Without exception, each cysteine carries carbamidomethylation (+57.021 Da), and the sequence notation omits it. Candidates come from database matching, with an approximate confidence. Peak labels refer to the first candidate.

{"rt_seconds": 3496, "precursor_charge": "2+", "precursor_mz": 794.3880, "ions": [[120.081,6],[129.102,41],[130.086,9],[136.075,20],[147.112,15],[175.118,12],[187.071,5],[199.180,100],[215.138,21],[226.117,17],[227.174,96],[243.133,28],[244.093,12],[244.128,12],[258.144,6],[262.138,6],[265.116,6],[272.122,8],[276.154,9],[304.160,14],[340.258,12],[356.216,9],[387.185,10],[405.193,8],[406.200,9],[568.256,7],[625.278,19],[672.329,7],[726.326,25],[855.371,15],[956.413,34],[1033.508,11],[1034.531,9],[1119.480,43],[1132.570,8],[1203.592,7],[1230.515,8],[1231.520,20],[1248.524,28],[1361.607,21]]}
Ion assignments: 147.112 is y1, 276.154 is y2, 405.193 is y3, 568.256 is y4, 625.278 is y5, 726.326 is y6, 855.371 is y7, 956.413 is y8, 1119.480 is y9, 1248.524 is y10, 1361.607 is y11, 227.174 is b2, 340.258 is b3, 129.102 is y1-18, 130.086 is y1-17, 258.144 is y2-18, 387.185 is y3-18, 1230.515 is y10-18, 199.180 is a2, 215.138 is internal LE-28, 243.133 is internal LE, 265.116 is internal YT, 356.216 is internal LLE, 136.075 is imm(Y)
ID: LLLEYTETGYEEK (prob. 0.99)
Mods: none; Calculated mass: 1586.7716 Da; Error: -6.4 ppm; Explained intensity: 78%; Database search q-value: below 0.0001; Observed mass: 1586.761 Da

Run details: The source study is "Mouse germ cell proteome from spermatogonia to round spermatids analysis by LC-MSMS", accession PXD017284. The material is from Mus musculus. Conditions of this sample: material: male germ cells; fraction: fraction 1. Proteins were digested with trypsin. Instrument = Q Exactive HF; fragmentation = HCD.